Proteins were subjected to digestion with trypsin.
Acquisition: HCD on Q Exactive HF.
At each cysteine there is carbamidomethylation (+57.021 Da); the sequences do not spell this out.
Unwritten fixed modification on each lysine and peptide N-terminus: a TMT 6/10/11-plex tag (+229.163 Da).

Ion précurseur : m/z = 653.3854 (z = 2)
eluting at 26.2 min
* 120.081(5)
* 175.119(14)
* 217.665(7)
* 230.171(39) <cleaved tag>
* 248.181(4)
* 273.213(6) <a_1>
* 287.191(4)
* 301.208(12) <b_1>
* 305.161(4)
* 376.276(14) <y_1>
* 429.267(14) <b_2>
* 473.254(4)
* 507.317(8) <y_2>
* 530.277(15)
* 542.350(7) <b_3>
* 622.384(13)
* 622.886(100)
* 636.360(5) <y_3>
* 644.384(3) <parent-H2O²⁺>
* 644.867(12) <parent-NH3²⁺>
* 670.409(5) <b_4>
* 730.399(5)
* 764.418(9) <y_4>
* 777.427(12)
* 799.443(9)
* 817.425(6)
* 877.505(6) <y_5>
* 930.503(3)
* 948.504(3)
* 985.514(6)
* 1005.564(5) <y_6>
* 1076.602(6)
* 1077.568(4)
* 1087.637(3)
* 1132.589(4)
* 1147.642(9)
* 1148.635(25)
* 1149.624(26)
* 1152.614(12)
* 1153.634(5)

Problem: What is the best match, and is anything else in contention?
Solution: {"AQIQEMK": 0.85, "AQLQEMK": 0.10}
Probably mixed in: GQDLSSPAFR (2+, m/z 653.85): 175.119 (y_1), 530.277 (b_3), 730.399 (b_5), 777.427 (y_7), 817.425 (b_6), 985.514 (b_8), 1132.589 (b_9)